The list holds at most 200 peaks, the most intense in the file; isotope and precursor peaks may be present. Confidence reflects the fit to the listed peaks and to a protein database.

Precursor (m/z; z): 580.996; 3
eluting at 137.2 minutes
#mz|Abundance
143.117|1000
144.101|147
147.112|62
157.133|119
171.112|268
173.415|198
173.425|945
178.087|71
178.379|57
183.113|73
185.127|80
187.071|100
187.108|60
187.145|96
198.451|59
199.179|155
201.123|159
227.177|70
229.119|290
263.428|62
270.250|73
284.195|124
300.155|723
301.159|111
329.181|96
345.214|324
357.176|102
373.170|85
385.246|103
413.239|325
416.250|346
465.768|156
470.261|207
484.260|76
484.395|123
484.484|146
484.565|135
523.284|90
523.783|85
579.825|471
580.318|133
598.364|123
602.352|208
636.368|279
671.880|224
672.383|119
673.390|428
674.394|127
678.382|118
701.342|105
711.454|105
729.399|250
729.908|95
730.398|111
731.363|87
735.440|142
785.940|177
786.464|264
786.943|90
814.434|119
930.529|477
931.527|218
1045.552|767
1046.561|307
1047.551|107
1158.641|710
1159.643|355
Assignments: 147.112 (y1 +K), 345.214 (y3 +PT), 416.250 (y4 +A), 602.352 (y5 +K[Carboxymethyl]), 673.390 (y6 +A), 786.464 (y7 +I), 930.529 (y9 +GS), 465.768 (y9^2), 1045.552 (y10 +D), 523.284 (y10^2), 1158.641 (y11 +L), 636.368 (y12^2 +I), 671.880 (y13^2 +A), 729.399 (y14^2 +D), 785.940 (y15^2 +I), 171.112 (b2 +GI), 284.195 (b3 +I), 470.261 (b5 +DA), 143.117 (a2), 157.133 (int(AI-28)), 183.113 (int(SI-18)), 185.127 (int(AI)), 187.071 (int(DA)), 199.179 (int(II-28)), 201.123 (int(SI)), 227.177 (int(II)), 229.119 (int(ID)), 300.155 (int(IDA)), 329.181 (int(AK[Carboxymethyl]A)), 373.170 (int(LDGS)), 413.239 (int(IIDA)), 301.159 (int(IDA) M+1), 523.783 (y10^2 M+1), 672.383 (y13^2 M+1), 674.394 (y6 M+1), 931.527 (y9 M+1), 1046.561 (y10 M+1), 1159.643 (y11 M+1)
Match: GIIDAILDGSIAK[Carboxymethyl]APTK
Estimated confidence: moderate
Precursor neutral mass: 1739.966 Da

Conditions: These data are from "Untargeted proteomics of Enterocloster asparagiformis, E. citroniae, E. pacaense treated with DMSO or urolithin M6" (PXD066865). Sample details: material: cell lysate; treatment: vehicle (DMSO); time: 4 h. Enzyme: trypsin. Measured on Orbitrap Fusion.